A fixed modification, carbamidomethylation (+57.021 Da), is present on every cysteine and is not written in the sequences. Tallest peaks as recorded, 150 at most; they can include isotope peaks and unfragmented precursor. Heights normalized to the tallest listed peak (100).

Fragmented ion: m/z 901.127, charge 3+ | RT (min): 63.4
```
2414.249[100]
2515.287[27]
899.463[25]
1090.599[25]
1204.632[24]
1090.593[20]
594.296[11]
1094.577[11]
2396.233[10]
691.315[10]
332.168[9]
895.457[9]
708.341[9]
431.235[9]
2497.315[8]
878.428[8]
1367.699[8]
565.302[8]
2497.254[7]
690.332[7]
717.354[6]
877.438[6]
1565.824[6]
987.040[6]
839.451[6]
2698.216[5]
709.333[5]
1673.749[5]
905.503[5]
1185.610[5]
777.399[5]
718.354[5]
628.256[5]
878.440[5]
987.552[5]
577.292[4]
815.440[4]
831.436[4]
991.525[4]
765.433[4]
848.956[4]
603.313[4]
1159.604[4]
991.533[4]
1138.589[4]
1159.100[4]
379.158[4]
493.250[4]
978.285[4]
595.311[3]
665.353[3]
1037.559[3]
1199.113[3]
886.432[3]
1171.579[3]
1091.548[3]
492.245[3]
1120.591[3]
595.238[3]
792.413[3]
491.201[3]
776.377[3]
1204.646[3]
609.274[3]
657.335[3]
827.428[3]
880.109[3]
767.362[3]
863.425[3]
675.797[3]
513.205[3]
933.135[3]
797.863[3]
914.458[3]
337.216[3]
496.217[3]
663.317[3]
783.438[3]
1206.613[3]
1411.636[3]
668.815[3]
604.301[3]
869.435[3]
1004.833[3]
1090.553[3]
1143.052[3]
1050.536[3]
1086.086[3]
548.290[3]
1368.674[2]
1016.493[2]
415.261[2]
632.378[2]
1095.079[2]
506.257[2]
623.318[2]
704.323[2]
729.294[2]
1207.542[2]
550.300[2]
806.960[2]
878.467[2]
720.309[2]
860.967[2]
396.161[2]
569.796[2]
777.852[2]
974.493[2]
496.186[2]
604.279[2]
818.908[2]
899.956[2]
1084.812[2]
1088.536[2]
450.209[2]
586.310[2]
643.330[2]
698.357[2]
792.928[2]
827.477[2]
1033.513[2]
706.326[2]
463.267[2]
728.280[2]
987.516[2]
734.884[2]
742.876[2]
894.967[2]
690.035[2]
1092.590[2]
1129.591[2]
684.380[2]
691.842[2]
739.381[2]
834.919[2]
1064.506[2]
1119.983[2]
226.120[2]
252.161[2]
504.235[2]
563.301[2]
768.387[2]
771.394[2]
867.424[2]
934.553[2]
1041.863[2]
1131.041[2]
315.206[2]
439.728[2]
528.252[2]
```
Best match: GETPENTYILANLFFLTGNKEMAK, probability 0.99
Modifications: none; Elemental formula: C122H189N29O38S; Monoisotopic mass: 2700.3469 Da; Explained intensity: 36%; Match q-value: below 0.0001
Matched peaks: 332.168 is y3-17; 379.158 is internal NTY; 439.728 is y8(2+); 492.245 is internal NTYI; 569.796 is y10(2+); 628.256 is b6; 643.330 is y11(2+); 729.294 is b7; 777.399 is y7; 792.413 is y14(2+); 848.956 is y15(2+); 878.428 is y8; 895.457 is p-17(3+); 905.503 is y16(2+); 974.493 is y9-17; 987.040 is y17(2+); 991.525 is y9; 1037.559 is y18(2+); 1094.577 is y19(2+); 1095.079 is y19(2+) isotope; 1120.591 is y10-18; 1138.589 is y10; 1159.100 is y20(2+); 1159.604 is y20(2+) isotope; 1171.579 is b11-18; 1199.113 is y21-17(2+); 1565.824 is y14-18; 2396.233 is y21-18; 2414.249 is y21; 2497.254 is y22-18; 2515.287 is y22

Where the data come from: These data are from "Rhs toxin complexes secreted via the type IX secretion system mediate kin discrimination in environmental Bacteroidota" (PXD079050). Sample: Chryseobacterium nematophagum. Sample details: material: culture supernatant (secreted proteins); genotype: wild type; time: overnight culture; extract: TCA precipitation. Digestion of the proteins employed trypsin. Instrument for these spectra: timsTOF HT.